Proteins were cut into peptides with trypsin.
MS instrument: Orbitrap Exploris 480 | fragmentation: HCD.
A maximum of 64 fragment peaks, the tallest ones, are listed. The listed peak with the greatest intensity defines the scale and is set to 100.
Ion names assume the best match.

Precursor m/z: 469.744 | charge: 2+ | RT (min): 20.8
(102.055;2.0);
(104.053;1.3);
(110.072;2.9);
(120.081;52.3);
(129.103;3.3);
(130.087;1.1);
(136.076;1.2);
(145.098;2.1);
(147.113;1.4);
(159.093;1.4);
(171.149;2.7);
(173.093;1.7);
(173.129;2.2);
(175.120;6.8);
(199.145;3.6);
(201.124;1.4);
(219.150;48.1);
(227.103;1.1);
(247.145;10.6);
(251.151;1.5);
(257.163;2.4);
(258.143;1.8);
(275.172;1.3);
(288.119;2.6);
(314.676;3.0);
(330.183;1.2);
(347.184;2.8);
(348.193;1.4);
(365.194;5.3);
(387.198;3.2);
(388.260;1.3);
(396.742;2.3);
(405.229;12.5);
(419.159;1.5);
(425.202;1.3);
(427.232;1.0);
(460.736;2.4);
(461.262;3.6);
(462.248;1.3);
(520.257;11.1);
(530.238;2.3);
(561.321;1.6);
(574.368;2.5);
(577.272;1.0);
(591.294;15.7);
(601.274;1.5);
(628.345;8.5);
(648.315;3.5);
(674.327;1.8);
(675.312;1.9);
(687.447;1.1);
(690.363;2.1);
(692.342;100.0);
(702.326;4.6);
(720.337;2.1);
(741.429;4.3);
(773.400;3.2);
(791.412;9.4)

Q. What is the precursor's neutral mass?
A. By the relation M = (m/z − 1.00728) × 2, M is 937.473 Da.

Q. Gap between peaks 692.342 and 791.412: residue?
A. A gap of 99.070 fits valine (V), residue mass 99.068.

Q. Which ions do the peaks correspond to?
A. 175.120 y1 +R | 405.229 y3 +MV | 520.257 y4 +D | 591.294 y5 +A | 692.342 y6 +T | 791.412 y7 +V | 247.145 b2 +FV | 348.193 b3 +T | 257.163 y2-NH3 | 674.327 y6-H2O | 675.312 y6-NH3 | 773.400 y7-H2O | 330.183 b3-H2O | 219.150 a2 | 460.736 prec-H2O 2+ | 145.098 internal-TA-CO | 173.093 internal-TA | 173.129 internal-VT-CO | 201.124 internal-VT | 288.119 internal-TAD | 419.159 internal-TADM | 104.053 imm M | 120.081 imm F

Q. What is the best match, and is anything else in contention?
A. FVTADMVR [99%]
Looks chimeric with: HLNPEEISVIQK/3 at m/z 469.59, with 147.113 y1 | 251.151 b2 | 275.172 y2 | 365.194 b3 | 388.260 y3 | 462.248 b4 | 687.447 y6 | 720.337 b6